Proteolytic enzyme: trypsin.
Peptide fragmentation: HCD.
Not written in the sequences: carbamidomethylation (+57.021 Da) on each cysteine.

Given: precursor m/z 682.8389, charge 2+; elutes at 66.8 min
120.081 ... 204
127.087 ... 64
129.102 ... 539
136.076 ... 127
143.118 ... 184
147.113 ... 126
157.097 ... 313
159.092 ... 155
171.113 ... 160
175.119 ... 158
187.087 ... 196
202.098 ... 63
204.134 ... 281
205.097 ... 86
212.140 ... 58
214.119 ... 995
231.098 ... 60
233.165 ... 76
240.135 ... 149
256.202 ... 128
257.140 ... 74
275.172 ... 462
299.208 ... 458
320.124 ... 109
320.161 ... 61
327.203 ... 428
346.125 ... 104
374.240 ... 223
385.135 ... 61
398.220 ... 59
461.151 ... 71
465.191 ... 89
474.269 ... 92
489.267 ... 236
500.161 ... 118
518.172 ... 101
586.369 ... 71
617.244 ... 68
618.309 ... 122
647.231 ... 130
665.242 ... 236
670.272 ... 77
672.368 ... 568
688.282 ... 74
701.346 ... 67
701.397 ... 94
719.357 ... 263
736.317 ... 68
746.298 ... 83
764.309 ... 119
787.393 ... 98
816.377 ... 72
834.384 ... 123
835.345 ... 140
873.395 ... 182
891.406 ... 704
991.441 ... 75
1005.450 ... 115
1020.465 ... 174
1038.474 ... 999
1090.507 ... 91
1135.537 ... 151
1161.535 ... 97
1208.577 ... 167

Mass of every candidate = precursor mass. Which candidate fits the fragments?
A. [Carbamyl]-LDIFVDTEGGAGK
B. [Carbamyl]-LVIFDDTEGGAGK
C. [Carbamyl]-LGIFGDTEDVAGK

Chosen: C ([Carbamyl]-LGIFGDTEDVAGK). b and y ions matched in the spectrum: 7 for A, 7 for B and 18 for C.

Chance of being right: 0.99
Fragment matches:
120.081	imm(F)
129.102	a(1)
143.118	GI-CO internal
147.113	y(1)
157.097	b(1)
171.113	GI internal
204.134	y(2)
205.097	FG internal
214.119	b(2)
231.098	TE internal
275.172	y(3)
299.208	a(3)
320.124	FGD internal
327.203	b(3)
346.125	DTE internal
374.240	y(4)
461.151	DTED internal
474.269	b(4)
489.267	y(5)
618.309	y(6)
701.346	y(7)-H2O
719.357	y(7)
816.377	y(8)-H2O
834.384	y(8)
873.395	y(9)-H2O
891.406	y(9)
991.441	b(9)
1020.465	y(10)-H2O
1038.474	y(10)
1090.507	b(10)
1161.535	b(11)
1208.577	y(12)